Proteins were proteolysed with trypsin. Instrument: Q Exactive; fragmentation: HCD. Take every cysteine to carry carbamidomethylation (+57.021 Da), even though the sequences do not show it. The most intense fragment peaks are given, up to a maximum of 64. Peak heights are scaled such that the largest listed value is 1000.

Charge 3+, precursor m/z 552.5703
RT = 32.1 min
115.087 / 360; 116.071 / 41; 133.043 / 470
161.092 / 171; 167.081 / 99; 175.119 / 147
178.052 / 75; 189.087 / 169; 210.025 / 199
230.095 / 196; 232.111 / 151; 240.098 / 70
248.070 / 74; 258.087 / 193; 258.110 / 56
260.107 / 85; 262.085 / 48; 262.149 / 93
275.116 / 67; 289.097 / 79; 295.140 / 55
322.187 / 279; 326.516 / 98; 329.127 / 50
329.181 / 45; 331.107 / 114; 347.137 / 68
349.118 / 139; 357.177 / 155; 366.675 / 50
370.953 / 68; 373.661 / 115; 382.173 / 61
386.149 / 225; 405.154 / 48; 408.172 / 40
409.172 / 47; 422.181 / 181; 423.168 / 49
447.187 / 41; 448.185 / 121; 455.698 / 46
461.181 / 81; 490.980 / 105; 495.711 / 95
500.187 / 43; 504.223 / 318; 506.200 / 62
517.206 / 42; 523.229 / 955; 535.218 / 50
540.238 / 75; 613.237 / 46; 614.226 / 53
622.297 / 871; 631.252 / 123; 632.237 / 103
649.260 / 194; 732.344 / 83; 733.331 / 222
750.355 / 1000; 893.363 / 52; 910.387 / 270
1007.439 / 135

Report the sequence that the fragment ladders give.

Precursor neutral mass is 1654.689 Da (m/z 552.5703, charge state 3+).

With water plus a proton (19.018) as the starting point, the y ladder from the C-terminus reads:
y1 175.119: +156.101 = R
y2 262.149: +87.030 = S
y3 422.181: +160.032 = C(+57.02)
y4 523.229: +101.048 = T
y5 622.297: +99.068 = V
y6 750.355: +128.058 = Q
y7 910.387: +160.032 = C(+57.02)
y8 1007.439: +97.052 = P
MH+ exceeds the last y ion by 648.26, corresponding to a stretch that the mass alone does not identify

In the b series, reading runs from the N-terminus and begins at a proton (1.007):
b2 189.087: +188.080 = a gap that could be G + M, or S + T
b3 349.118: +160.031 = C(+57.02)
b4 448.185: +99.067 = V
b5 535.218: +87.033 = S
b6 649.260: +114.042 = N

Putting the steps together: <188.080>CVSNPCQVTCSR. This is not a full sequence.

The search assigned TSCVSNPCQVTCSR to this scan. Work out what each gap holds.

- TS: calculated 188.080, observed 188.080
The peptide's calculated mass is 1654.686 Da.

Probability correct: 0.99
Fragment matches: 750.36 (y6), 523.23 (y4), 622.30 (y5), 133.04 (imm C(cam)), 504.22 (y8++), 910.39 (y7), 386.15 (int. PCQ), 733.33 (y6-NH3), 649.26 (b6), 422.18 (y3), 161.09 (a2), 189.09 (b2), 232.11 (int. CV-CO), 175.12 (y1), 349.12 (b3), 1007.44 (y8), 631.25 (b6-H2O), 448.19 (b4), 331.11 (b3-H2O), 632.24 (b6-NH3), 495.71 (y8-NH3++), 262.15 (y2), 260.11 (int. CV), 732.34 (y6-H2O), 461.18 (int. CVSN), 289.10 (int. CQ), 248.07 (int. SC), 347.14 (int. SCV), 506.20 (y4-NH3), 893.36 (y7-NH3), 329.13 (int. SCV-H2O), 535.22 (b5), 366.68 (y6-H2O++), 405.15 (y3-NH3), 262.09 (int. TC), 455.70 (y7++), 329.18 (int. QVT), 517.21 (b5-H2O), 447.19 (y7-NH3++)